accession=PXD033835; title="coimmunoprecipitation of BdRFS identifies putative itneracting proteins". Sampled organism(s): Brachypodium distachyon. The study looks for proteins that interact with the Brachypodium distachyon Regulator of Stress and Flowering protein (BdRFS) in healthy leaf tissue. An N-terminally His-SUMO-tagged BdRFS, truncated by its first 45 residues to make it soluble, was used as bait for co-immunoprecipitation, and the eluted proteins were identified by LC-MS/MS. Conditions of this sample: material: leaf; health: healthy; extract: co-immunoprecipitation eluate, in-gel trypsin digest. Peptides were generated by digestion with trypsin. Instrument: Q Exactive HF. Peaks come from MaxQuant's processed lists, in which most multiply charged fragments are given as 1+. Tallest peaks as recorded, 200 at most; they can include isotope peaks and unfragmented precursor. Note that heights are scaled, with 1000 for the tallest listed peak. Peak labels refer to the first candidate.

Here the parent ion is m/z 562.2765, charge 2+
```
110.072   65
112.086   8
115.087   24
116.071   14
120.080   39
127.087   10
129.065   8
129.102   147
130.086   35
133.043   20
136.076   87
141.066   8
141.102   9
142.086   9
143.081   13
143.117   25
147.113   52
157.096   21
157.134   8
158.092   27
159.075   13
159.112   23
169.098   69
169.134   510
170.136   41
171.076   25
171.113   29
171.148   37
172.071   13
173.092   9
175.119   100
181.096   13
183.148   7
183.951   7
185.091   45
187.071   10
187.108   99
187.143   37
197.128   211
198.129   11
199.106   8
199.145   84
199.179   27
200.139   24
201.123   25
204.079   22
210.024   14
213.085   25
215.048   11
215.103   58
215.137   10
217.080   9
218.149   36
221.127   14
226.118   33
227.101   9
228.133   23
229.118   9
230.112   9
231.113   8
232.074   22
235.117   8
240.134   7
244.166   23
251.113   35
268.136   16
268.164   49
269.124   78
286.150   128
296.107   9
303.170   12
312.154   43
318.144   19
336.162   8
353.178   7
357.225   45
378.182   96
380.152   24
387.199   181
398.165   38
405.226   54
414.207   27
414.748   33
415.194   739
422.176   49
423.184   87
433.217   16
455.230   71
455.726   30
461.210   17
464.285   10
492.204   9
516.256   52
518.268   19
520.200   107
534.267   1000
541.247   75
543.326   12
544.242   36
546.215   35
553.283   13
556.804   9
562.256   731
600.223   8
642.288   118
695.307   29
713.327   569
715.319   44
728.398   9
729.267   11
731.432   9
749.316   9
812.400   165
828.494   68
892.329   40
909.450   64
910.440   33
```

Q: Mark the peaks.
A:
- 129.102: y1-H2O
- 130.086: y1-NH3
- 133.043: Imm-C(cam)
- 136.076: Imm-Y
- 147.113: y1
- 187.108: a2
- 200.139: y2-H2O
- 201.123: y2-NH3
- 215.103: b2
- 218.149: y2
- 268.164: internal-PVA
- 312.154: b3
- 378.182: y3
- 455.230: y8²⁺
- 541.247: y4
- 642.288: y5
- 695.307: y6-H2O
- 713.327: y6
- 812.400: y7
- 909.450: y8

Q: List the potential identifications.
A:
1. VDPVATYC[+57.0215]AK, secure

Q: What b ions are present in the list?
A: b2 and b3.